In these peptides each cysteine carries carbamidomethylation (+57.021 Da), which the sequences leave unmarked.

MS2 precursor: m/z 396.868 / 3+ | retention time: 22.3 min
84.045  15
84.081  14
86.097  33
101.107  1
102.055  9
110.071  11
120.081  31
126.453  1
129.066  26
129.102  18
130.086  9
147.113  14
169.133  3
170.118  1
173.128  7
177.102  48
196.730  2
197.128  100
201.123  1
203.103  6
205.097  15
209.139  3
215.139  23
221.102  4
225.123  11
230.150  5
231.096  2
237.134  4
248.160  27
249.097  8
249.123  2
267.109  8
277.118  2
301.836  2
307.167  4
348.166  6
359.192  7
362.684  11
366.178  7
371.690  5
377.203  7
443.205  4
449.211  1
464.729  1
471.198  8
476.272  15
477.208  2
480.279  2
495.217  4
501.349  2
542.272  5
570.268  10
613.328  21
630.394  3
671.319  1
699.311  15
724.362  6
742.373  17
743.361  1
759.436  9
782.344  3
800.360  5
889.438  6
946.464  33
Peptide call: EIGFEHVETK (99%)
Mods: none | Calculated monoisotopic mass: 1187.5823 Da | Share of listed intensity explained: 69% | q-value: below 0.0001 | Source protein: GRIP domain-containing protein (SMACR_06837, A0A8S8ZL06) | Protein's organism: Sordaria macrospora | Stretches of unproven order: E1-I2
Identified fragments: y1 = 147.113 | y2 = 248.160 | y3 = 377.203 | y4 = 476.272 | y5 = 613.328 | y5(2+) = 307.167 | y6 = 742.373 | y6(2+) = 371.690 | y7 = 889.438 | y8 = 946.464 | y1-18 = 129.102 | y1-17 = 130.086 | y2-18 = 230.150 | y3-18 = 359.192 | y6-18 = 724.362 | y6-18(2+) = 362.684 | y8-18(2+) = 464.729 | b2-18 = 225.123 | a1 = 102.055 | a2 = 215.139 | int GF-28 = 177.102 | int ET-28 = 203.103 | int GF = 205.097 | int HV-28 = 209.139 | int ET = 231.096 | int HV = 237.134 | int EH-18 = 249.097 | int FE-28 = 249.123 | int EH = 267.109 | int FE = 277.118 | int EHV-18 = 348.166 | int EHV = 366.178 | int GFEH = 471.198 | int EHVE = 495.217 | E-18 immonium = 84.045 | K-17 immonium = 84.081 | L/I immonium = 86.097 | K immonium = 101.107 | H immonium = 110.071 | F immonium = 120.081

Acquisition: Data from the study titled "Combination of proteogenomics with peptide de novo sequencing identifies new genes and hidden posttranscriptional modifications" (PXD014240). Derived from Sordaria macrospora. Sample conditions: strain: R19027 (wild type); genotype: wild type; genome: PRJNA391581; material: mycelium; time: 7 days; medium: BMM liquid medium; method: trypsin digestion, pH 8. For digestion, trypsin was used.